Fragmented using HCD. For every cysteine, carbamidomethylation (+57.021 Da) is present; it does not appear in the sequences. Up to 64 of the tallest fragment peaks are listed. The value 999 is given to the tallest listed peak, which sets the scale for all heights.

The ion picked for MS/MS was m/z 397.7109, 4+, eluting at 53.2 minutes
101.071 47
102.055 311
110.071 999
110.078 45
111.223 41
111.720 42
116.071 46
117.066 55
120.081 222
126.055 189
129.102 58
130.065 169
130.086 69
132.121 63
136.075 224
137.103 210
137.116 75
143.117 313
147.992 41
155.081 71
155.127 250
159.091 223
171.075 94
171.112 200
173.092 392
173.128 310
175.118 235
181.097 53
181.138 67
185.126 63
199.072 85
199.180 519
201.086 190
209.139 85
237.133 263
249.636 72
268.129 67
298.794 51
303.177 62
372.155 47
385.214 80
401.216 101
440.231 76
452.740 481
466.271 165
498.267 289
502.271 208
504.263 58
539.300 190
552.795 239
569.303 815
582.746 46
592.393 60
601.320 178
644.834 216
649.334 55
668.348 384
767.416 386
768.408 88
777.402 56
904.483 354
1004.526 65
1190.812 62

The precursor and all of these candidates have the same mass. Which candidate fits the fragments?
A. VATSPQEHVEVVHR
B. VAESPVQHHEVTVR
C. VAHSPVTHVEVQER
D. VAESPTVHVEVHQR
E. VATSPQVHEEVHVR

VAESPTVHVEVHQR, option D.

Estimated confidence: near certain, 99%
Labelled peaks: 101.071 immonium Q; 102.055 immonium E; 110.071 immonium H; 143.117 a2; 171.112 b2; 173.092 int AE-CO; 175.118 y1; 201.086 int AE; 209.139 int VH-CO; 237.133 int VH; 303.177 y2; 401.216 y10^3; 440.231 y3; 452.740 y7^2; 502.271 y8^2; 539.300 y4; 552.795 y9^2; 601.320 y10^2; 644.834 y11^2; 668.348 y5; 767.416 y6; 904.483 y7